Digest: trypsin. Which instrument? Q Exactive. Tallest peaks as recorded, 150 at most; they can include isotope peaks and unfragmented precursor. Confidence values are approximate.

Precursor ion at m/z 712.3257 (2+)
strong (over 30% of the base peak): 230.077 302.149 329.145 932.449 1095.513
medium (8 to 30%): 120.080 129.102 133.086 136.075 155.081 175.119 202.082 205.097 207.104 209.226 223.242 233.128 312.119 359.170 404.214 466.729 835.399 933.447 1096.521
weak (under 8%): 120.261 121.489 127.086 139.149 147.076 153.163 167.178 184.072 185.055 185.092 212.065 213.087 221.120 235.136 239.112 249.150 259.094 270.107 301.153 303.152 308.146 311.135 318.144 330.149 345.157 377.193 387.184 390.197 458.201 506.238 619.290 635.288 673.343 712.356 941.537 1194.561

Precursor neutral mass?
1422.637 Da, which is the difference m/z − 1.00728 multiplied by 2.

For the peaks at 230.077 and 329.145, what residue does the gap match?
Here the gap is 99.068, a match for valine (V) with its residue mass of 99.068.

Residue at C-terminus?
Arginine, i.e. R.

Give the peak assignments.
* 175.119 = y1 +R
* 377.193 = y3 +MA
* 506.238 = y4 +E
* 635.288 = y5 +E
* 835.399 = y7 +SL
* 932.449 = y8 +P
* 466.729 = y8²⁺
* 1095.513 = y9 +Y
* 230.077 = b2 +ND
* 329.145 = b3 +V
* 212.065 = b2-H2O
* 311.135 = b3-H2O
* 312.119 = b3-NH3
* 202.082 = a2
* 301.153 = a3
* 185.092 = internal PS
* 259.094 = internal EE
* 136.075 = immonium Y
* 330.149 = b3+i
* 933.447 = y8+i
* 1096.521 = y9+i

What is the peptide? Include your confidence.
NDVYPSLEEMAR
Chance of being right: 90%

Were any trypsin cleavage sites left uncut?
None were missed.

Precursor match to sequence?
Against the calculated m/z of 712.3297, the error is -5.7 ppm.